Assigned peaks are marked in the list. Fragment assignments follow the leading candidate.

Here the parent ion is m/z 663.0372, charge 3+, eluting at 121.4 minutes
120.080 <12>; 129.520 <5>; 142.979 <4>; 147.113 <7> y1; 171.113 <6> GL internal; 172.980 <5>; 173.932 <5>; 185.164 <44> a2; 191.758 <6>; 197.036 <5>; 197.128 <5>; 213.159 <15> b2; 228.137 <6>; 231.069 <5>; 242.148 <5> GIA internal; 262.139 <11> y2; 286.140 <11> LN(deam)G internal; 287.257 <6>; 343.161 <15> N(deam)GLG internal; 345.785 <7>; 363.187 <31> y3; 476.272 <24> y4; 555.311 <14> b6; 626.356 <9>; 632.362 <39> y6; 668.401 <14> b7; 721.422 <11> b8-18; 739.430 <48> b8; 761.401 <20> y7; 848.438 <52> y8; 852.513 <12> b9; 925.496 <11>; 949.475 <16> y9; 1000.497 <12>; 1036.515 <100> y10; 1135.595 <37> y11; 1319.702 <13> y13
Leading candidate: VLN(deam)GLGIALVSTSEGVITDK
Est. probability: 0.95
Mods: deamidation on N3
Formula: C87H151N21O31
Precursor mass error: +0.6 ppm
Backbone bonds with an ion: 14 of 19
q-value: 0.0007
Protein's organism: Staphylococcus aureus

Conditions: The sample was obtained from Staphylococcus aureus. Proteolysis: trypsin. Instrument | Orbitrap Fusion Lumos.